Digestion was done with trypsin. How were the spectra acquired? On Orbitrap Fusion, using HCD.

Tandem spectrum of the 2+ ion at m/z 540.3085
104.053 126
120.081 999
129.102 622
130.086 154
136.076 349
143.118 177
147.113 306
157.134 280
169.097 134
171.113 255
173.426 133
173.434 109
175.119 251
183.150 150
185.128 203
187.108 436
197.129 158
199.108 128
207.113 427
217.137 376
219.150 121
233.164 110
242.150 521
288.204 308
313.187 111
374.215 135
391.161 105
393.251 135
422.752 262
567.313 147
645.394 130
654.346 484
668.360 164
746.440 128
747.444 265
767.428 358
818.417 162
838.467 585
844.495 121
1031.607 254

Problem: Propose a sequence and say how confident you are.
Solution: AGIALSSSFVK
Estimated confidence: 99%

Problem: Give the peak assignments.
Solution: 120.081 -> imm(F); 129.102 -> y1-H2O; 130.086 -> y1-NH3; 147.113 -> y1; 242.150 -> b3; 313.187 -> b4; 393.251 -> y3; 567.313 -> y5; 654.346 -> y6; 767.428 -> y7; 838.467 -> y8

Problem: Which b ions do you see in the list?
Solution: b3 and b4.

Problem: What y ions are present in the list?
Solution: y1, y3, y5, y6, y7 and y8.